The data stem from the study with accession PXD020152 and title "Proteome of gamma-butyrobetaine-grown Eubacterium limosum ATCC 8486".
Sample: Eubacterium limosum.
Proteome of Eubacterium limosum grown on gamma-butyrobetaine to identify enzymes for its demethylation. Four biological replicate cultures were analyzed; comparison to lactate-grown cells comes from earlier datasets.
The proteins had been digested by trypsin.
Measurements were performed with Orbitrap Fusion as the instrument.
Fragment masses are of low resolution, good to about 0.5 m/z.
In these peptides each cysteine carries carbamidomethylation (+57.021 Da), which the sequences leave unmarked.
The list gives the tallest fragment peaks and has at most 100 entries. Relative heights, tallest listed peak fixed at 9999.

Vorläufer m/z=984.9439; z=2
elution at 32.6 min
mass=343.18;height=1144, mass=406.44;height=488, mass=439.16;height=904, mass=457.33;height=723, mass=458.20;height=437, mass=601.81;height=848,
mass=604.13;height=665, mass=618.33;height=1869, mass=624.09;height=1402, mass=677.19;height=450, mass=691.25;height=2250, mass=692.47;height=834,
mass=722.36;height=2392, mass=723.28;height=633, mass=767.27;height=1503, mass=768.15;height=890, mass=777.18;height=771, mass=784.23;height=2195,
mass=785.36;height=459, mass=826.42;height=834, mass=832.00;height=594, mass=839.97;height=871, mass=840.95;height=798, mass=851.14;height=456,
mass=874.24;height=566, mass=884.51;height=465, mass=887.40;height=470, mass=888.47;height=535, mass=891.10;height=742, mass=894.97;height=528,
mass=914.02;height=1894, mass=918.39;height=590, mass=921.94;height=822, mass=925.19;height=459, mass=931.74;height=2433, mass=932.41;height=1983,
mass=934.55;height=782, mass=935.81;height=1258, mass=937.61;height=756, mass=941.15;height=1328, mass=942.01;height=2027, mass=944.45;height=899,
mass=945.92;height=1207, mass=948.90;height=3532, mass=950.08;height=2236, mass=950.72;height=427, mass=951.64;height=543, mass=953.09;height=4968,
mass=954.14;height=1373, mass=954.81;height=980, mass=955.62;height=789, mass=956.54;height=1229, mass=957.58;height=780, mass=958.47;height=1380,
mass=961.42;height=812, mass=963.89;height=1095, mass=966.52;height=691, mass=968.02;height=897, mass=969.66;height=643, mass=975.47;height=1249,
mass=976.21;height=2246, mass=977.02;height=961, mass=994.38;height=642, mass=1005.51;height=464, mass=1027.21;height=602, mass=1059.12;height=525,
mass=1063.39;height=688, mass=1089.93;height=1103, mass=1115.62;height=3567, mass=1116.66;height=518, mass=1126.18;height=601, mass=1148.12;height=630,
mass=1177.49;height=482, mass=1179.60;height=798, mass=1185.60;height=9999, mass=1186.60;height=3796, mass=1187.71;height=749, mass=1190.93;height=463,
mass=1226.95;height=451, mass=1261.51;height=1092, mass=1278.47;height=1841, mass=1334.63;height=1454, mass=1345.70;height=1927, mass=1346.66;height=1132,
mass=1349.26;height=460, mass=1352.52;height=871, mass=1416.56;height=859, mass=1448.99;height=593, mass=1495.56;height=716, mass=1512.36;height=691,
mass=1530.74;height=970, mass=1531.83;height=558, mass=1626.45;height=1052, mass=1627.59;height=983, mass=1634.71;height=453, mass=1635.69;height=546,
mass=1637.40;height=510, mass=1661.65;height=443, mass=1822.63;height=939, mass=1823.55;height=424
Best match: M[Oxidation]CMNACPLGNISFNPVK (prob. 55%); alternatively MCM[Oxidation]NACPLGNISFNPVK (prob. 40%)
Positional isomers that this scan does not fully resolve.
Fragment ions for the first candidate: 343.18 (y3), 439.16 (b3), 457.33 (y4), 624.09 (b5), 691.25 (y6), 767.27 (b6-NH3), 768.15 (b6-NH3 iso1), 784.23 (b6), 785.36 (b6 iso1), 918.39 (y8), 958.47 (y9-NH3), 975.47 (y9), 994.38 (b8), 1185.60 (y11), 1186.60 (y11 iso1), 1261.51 (b11-NH3), 1278.47 (b11), 1345.70 (y12), 1346.66 (y12 iso1), 1416.56 (y13), 1495.56 (b13-NH3), 1530.74 (y14), 1531.83 (y14 iso1), 1822.63 (b16), 1823.55 (b16 iso1)